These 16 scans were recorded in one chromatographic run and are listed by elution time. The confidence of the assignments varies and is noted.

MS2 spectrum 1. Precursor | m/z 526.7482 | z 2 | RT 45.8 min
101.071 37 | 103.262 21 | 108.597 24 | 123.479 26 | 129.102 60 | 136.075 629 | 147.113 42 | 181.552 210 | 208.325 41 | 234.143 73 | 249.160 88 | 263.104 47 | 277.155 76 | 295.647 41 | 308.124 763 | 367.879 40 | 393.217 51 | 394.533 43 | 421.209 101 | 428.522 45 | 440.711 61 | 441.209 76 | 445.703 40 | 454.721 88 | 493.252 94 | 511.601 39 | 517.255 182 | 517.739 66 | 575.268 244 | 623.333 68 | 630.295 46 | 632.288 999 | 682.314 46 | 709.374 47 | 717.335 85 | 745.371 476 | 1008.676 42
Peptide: SGYLGPDESK
Match confidence: near certain
Alternative assignments: nothing close
Matched intensity: 72%
Bond coverage: 6 of 9
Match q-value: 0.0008
Order not fixed by the main ion series: S1-G2, P6-E8
Annotated peaks: 147.113 is y1+, 234.143 is y2+, 575.268 is y5+, 632.288 is y6+, 745.371 is y7+, 454.721 is y8++, 308.124 is b3+, 421.209 is b4+, 129.102 is y1-H2O+, 517.739 is parent-H2O++, 249.160 is internal YL-CO, 277.155 is internal YL, 136.075 is imm. Y

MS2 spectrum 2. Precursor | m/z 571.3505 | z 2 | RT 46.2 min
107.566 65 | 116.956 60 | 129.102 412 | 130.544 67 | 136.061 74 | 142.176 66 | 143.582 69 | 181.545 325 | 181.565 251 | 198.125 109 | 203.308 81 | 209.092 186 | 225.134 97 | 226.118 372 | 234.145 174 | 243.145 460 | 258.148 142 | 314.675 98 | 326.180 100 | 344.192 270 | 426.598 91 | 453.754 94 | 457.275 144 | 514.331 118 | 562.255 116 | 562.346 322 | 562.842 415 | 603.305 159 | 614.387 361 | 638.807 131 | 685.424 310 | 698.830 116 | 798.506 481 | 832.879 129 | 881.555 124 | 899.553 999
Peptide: NKTIAPALVSK
Match confidence: near certain
Alternative assignments: nothing close
Matched intensity: 66%
Bond coverage: 6 of 10
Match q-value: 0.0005
Order not fixed by the main ion series: P6-V9, S10-K11
Annotated peaks: 234.145 is y2+, 614.387 is y6+, 685.424 is y7+, 798.506 is y8+, 899.553 is y9+, 514.331 is y10++, 243.145 is b2+, 344.192 is b3+, 457.275 is b4+, 129.102 is y1-H2O+, 225.134 is b2-H2O+, 226.118 is b2-NH3+, 326.180 is b3-H2O+, 562.346 is parent-H2O++, 562.842 is parent-NH3++

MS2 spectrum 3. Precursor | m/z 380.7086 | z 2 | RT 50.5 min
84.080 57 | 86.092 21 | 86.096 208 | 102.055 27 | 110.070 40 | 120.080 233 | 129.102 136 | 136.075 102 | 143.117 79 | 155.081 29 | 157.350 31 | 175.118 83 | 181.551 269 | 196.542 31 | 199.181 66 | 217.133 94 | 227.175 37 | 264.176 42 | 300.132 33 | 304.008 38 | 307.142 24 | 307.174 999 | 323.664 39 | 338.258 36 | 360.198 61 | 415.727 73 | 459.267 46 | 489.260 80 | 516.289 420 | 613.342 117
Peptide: FPGVNAR
Match confidence: near certain
Alternative assignments: nothing close
Matched intensity: 59%
Bond coverage: 5 of 6
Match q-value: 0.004
Order not fixed by the main ion series: N5-A6
Annotated peaks: 175.118 is y1+, 360.198 is y3+, 459.267 is y4+, 516.289 is y5+, 613.342 is y6+, 307.174 is y6++, 217.133 is a2+, 155.081 is internal PG, 120.080 is imm. F

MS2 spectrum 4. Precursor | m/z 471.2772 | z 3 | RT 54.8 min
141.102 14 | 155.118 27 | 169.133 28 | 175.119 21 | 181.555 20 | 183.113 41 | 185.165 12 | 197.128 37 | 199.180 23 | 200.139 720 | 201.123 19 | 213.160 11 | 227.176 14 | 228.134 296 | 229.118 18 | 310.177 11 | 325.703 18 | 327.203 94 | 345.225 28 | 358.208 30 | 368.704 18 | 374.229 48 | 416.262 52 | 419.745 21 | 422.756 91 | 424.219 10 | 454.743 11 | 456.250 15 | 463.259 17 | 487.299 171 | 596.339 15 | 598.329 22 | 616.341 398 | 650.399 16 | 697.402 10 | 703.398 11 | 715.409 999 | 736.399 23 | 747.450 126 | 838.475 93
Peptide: no peptide assigned

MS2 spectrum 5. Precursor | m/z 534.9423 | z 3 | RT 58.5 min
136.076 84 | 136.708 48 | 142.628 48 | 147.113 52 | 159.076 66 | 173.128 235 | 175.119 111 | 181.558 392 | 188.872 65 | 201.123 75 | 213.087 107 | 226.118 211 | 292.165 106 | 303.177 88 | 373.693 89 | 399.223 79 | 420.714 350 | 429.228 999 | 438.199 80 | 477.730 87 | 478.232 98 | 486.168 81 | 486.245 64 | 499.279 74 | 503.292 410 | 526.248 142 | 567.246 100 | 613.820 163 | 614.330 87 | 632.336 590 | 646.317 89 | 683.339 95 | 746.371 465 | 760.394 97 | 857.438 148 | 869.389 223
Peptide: YKELPDPQESIQR
Match confidence: near certain
Alternative assignments: nothing close
Matched intensity: 71%
Bond coverage: 7 of 12
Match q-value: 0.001
Order not fixed by the main ion series: Y1-K2, E3-D6, S10-I11
Annotated peaks: 175.119 is y1+, 303.177 is y2+, 503.292 is y4+, 632.336 is y5+, 760.394 is y6+, 429.228 is y7++, 292.165 is b2+, 746.371 is b6+, 373.693 is b6++, 486.245 is b8++, 420.714 is y7-NH3++, 478.232 is y8-NH3++, 477.730 is b8-NH3++, 173.128 is internal SI-CO, 201.123 is internal SI, 213.087 is internal PD, 226.118 is internal PQ, 438.199 is internal PDPQ, 683.339 is internal PQESIQ, 136.076 is imm. Y

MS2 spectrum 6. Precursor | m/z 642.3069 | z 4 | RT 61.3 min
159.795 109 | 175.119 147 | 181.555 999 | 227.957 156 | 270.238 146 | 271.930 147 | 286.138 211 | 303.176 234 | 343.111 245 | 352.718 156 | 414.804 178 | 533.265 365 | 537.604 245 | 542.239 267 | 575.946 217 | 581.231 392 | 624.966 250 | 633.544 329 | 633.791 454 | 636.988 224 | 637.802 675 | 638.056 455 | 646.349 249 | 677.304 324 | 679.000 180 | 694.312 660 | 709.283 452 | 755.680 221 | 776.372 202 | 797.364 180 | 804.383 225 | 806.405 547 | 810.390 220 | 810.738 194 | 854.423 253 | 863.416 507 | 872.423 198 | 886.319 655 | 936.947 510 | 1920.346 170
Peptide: HQEGEIFDTEKEK[+57.0215]YEITEQR
Match confidence: long shot
Alternative assignments: HQEGEIFDTEK[+57.0215]EKYEITEQR (long shot); HQEGEIFDTEKEKYE[+57.0215]ITEQR (long shot); HQEGEIFDTEKE[+57.0215]KYEITEQR (long shot)
Annotated peaks, assuming the first: 175.119 is y1+, 303.176 is y2+, 533.265 is y4+, 646.349 is y5+, 537.604 is y12+++, 863.416 is y13++, 575.946 is y13+++, 936.947 is y14++, 624.966 is y14+++, 810.390 is y19+++, 581.231 is b5+, 694.312 is b6+, 637.802 is parent-H2O++++, 638.056 is parent-H2O++++ M+1

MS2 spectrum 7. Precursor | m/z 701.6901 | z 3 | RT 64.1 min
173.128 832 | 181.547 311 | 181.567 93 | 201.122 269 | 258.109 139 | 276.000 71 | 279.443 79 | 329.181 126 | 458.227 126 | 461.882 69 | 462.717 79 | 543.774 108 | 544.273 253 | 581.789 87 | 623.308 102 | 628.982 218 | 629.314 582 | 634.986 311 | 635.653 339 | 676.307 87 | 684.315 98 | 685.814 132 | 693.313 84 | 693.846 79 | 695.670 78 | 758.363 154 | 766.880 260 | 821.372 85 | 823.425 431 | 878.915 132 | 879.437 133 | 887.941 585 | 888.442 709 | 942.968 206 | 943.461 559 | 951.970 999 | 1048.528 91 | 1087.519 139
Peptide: SIQEIQELDK[+57.0215]DDESLRK
Match confidence: long shot
Alternative assignments: SIQEIQELDKDDE[+57.0215]SLRK (long shot); SIQEIQELDKDD[+57.0215]ESLRK (long shot); SIQEIQELDKD[+57.0215]DESLRK (long shot)
Annotated peaks, assuming the first: 581.789 is y9++, 766.880 is y12++, 823.425 is y13++, 887.941 is y14++, 951.970 is y15++, 634.986 is y15+++, 201.122 is b2+, 329.181 is b3+, 458.227 is b4+, 693.846 is y11-H2O++, 758.363 is y12-NH3++, 879.437 is y14-NH3++, 942.968 is y15-H2O++, 943.461 is y15-NH3++, 173.128 is a2+, 258.109 is internal QE, 888.442 is y14++ M+1

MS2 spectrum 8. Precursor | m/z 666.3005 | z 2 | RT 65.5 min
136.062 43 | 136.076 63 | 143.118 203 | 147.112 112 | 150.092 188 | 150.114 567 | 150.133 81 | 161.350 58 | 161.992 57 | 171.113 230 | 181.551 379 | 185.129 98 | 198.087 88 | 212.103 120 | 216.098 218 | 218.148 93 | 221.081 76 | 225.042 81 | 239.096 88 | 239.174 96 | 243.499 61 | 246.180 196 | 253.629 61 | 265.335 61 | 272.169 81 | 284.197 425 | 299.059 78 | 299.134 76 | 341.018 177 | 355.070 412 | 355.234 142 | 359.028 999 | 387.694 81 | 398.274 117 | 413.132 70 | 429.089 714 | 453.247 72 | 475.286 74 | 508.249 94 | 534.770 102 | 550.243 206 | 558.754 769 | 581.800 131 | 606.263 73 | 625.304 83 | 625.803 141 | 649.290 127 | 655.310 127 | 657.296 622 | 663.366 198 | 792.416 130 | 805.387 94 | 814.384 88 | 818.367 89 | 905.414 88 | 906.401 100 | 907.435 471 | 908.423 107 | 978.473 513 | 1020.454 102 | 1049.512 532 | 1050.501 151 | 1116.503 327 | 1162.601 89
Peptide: QSPNSYFM[+15.9949]DVK
Match confidence: near certain
Alternative assignments: nothing close
Matched intensity: 25%
Bond coverage: 7 of 10
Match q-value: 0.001
Order not fixed by the main ion series: Q1-S2, P3-N4, M8-D9
Annotated peaks: 147.112 is y1+, 246.180 is y2+, 508.249 is y4+, 655.310 is y5+, 818.367 is y6+, 905.414 is y7+, 1116.503 is y9+, 558.754 is y9++, 216.098 is b2+, 550.243 is y9-NH3++, 198.087 is b2-H2O+, 657.296 is parent-H2O++, 299.134 is internal SPN, 136.076 is imm. Y

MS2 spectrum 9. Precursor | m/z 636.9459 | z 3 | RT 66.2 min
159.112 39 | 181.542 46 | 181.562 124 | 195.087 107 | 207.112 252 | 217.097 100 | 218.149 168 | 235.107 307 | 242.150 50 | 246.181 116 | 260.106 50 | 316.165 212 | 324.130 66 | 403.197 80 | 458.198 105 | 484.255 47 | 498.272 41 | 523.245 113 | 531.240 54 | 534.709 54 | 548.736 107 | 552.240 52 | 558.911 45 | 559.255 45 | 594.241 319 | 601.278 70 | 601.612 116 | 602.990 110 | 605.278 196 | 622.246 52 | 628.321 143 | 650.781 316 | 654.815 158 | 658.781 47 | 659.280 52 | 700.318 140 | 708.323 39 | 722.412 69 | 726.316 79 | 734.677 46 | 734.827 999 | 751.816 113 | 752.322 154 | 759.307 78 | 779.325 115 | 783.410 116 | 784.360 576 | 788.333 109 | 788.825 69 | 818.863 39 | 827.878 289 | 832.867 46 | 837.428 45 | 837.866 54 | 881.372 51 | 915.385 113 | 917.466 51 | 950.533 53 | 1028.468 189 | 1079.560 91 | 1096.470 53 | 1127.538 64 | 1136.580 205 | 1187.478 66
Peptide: none found

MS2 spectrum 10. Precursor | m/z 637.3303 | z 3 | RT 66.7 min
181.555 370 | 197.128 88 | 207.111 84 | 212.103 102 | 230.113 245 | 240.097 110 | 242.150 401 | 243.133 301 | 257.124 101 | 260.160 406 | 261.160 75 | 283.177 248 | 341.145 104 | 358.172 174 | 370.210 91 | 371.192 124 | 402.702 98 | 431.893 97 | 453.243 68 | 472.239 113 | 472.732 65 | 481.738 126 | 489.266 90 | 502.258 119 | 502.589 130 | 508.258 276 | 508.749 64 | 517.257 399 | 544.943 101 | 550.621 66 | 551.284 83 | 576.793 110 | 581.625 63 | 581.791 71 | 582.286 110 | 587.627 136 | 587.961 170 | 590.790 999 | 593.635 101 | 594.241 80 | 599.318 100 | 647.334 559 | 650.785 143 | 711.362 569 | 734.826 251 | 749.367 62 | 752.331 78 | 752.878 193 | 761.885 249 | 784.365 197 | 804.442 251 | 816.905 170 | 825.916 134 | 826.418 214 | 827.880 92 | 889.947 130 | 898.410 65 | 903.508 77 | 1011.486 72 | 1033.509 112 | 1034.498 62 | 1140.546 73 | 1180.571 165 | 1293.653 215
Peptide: not identified

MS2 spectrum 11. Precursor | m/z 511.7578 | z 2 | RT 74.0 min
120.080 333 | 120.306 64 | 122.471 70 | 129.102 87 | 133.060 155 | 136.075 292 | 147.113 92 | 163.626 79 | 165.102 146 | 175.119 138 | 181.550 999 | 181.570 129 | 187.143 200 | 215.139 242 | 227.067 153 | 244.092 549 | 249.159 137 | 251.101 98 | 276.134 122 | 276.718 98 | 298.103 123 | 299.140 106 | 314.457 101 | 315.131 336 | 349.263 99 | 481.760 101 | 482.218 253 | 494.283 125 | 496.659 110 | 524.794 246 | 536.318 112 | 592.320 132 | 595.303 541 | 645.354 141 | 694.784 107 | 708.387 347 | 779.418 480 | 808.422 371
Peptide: DQAIIFC[+57.0215]R
Match confidence: near certain
Alternative assignments: nothing close
Matched intensity: 41%
Bond coverage: 5 of 7
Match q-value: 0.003
Order not fixed by the main ion series: D1-Q2, F6-C7
Annotated peaks: 175.119 is y1+, 482.218 is y3+, 595.303 is y4+, 708.387 is y5+, 779.418 is y6+, 244.092 is b2+, 315.131 is b3+, 227.067 is b2-NH3+, 298.103 is b3-NH3+, 120.080 is imm. F

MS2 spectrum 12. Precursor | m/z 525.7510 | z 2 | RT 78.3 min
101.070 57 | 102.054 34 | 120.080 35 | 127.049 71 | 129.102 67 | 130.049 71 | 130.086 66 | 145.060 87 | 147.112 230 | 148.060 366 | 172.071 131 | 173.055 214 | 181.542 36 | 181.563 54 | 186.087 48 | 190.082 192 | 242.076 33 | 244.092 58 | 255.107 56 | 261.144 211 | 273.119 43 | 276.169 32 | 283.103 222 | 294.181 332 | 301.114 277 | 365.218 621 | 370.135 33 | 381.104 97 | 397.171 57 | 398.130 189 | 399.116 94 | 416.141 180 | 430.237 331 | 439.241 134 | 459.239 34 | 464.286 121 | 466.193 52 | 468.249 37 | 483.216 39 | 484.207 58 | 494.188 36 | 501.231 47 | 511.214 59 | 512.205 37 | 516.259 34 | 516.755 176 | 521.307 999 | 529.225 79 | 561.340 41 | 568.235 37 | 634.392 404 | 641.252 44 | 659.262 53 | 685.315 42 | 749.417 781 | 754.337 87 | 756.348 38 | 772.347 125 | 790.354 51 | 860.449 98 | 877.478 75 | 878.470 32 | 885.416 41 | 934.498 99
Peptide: DGSASGTTLLE
Match confidence: toss-up
Alternative assignments: nothing close
Annotated peaks: 148.060 is y1+, 261.144 is y2+, 173.055 is b2+, 790.354 is b9+, 130.049 is y1-H2O+, 860.449 is y9-H2O+, 242.076 is b3-H2O+, 659.262 is b8-H2O+, 772.347 is b9-H2O+, 885.416 is b10-H2O+, 145.060 is a2+, 516.755 is parent-H2O++, 102.054 is imm. E

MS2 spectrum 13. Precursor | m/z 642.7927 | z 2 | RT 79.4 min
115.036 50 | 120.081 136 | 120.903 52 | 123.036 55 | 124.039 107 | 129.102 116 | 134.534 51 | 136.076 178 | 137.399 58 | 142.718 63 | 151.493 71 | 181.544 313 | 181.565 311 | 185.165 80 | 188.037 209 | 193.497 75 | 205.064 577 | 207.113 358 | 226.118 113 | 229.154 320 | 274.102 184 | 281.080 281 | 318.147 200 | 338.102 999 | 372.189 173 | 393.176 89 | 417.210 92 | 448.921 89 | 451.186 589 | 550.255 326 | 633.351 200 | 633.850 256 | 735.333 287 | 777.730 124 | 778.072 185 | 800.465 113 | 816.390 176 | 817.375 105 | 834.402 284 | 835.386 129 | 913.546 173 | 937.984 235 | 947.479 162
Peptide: AGYTDQVVIGM[+15.9949]D
Match confidence: very likely
Alternative assignments: nothing close
Matched intensity: 44%
Bond coverage: 5 of 11
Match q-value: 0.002
Order not fixed by the main ion series: A1-T4, D5-V7, M11-D12
Annotated peaks: 281.080 is y2+, 338.102 is y3+, 451.186 is y4+, 550.255 is y5+, 393.176 is b4+, 735.333 is b7+, 834.402 is b8+, 947.479 is b9+, 274.102 is y3-CH4SO+, 816.390 is b8-H2O+, 817.375 is b8-NH3+, 318.147 is internal IGM[+15.9949], 136.076 is imm. Y

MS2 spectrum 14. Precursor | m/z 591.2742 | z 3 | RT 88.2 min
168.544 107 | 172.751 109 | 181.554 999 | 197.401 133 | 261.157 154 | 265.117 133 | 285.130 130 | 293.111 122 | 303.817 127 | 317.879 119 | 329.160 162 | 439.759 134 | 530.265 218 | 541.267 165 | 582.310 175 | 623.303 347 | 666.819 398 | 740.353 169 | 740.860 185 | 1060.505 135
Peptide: EYFSWEGTFQH[+57.0215]VGK
Match confidence: long shot
Alternative assignments: EYFSWEGTFQHVGK[+57.0215] (long shot); EYFSWE[+57.0215]GTFQHVGK (long shot)
Annotated peaks, assuming the first: 530.265 is y9++, 623.303 is y10++, 666.819 is y11++, 740.353 is y12++, 293.111 is b2+, 265.117 is a2+, 740.860 is y12++ M+1

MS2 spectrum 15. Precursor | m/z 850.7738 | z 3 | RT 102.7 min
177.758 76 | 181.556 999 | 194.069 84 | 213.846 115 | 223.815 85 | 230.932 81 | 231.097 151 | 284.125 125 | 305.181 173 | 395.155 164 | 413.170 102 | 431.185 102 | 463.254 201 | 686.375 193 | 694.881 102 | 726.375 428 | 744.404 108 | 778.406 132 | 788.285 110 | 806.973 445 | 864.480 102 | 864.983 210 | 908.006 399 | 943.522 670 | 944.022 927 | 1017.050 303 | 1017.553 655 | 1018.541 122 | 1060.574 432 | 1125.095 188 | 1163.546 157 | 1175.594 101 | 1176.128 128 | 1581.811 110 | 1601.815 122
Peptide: EATESFASDPILYRPVAVALDTK[+57.0215]
Match confidence: long shot
Alternative assignments: nothing close
Annotated peaks: 305.181 is y2+, 806.973 is y14++, 864.480 is y15++, 908.006 is y16++, 943.522 is y17++, 1017.050 is y18++, 1060.574 is y19++, 1125.095 is y20++, 431.185 is b4+, 686.375 is y6-NH3+, 284.125 is b3-H2O+, 413.170 is b4-H2O+, 864.983 is y15++ M+1, 944.022 is y17++ M+1, 1017.553 is y18++ M+1

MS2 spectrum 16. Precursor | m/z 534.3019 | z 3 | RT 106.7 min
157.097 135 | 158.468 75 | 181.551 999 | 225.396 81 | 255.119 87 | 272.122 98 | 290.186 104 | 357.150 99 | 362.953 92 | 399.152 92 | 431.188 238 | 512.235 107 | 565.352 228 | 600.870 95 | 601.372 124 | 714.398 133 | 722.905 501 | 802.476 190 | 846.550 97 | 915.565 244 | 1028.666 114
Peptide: GVDEATIIDILTK[+57.0215]R
Match confidence: toss-up
Alternative assignments: GVDEATIID[+57.0215]ILTKR (long shot)
Annotated peaks, assuming the first: 802.476 is y6+, 915.565 is y7+, 565.352 is y9++, 600.870 is y10++, 722.905 is y12++, 157.097 is b2+, 272.122 is b3+, 714.398 is y12-NH3++, 601.372 is y10++ M+1

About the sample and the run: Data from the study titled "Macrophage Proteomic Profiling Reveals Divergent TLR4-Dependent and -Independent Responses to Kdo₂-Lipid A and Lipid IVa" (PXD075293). The biological material was derived from Mus musculus. Immortalized mouse bone-marrow-derived macrophages were stimulated with hexa-acylated Kdo2-lipid A or tetra-acylated lipid IVa extracellularly, by transfection, or by Pam3CSK4 priming followed by transfection (non-canonical inflammasome stimulation), and profiled by label-free proteomics. These runs are a pilot comparing acyloxyacyl hydrolase (AOAH) knockout and wild-type macrophages under double stimulation with Kdo2-lipid A. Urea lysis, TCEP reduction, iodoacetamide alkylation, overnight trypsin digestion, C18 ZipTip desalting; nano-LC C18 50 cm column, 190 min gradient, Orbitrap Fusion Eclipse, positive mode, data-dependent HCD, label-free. Sample conditions: strain: immortalized bone-marrow-derived macrophages (iBMDM); material: cells; genotype: AOAH knockout; treatment: Pam3CSK4 priming then transfected Kdo2-lipid A (double stimulation); time: 6 h priming then 24 h transfection. Cleaved with trypsin. Method used for fragmentation: HCD.